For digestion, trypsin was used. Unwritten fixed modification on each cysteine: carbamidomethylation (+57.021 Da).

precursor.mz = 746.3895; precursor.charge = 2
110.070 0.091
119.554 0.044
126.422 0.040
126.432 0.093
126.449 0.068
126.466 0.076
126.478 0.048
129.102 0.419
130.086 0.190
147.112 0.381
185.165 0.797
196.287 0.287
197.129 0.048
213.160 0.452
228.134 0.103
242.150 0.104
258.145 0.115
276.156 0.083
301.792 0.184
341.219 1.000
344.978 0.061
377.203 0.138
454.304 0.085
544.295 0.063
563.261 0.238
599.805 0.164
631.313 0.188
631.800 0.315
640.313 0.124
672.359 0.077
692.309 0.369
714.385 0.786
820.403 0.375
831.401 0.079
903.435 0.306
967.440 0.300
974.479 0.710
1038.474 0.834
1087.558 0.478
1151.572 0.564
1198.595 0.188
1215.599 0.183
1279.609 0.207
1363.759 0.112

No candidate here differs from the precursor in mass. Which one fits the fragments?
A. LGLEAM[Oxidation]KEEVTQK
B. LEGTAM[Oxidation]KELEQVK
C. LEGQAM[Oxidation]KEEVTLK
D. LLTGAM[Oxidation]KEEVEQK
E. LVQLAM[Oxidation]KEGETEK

E.

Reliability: confident
Fragment assignments:
* 147.112 = y1
* 276.156 = y2
* 377.203 = y3
* 563.261 = y5
* 692.309 = y6
* 820.403 = y7
* 967.440 = y8
* 1038.474 = y9
* 1279.609 = y11
* 640.313 = y11 2+
* 213.160 = b2
* 341.219 = b3
* 454.304 = b4
* 129.102 = y1-H2O
* 130.086 = y1-NH3
* 258.145 = y2-H2O
* 903.435 = y8-CH4SO
* 974.479 = y9-CH4SO
* 1087.558 = y10-CH4SO
* 631.313 = y11-H2O 2+
* 631.800 = y11-NH3 2+
* 599.805 = b11-H2O 2+
* 185.165 = a2
* 714.385 = precursor-CH4SO 2+
* 228.134 = int VQ
* 242.150 = int QL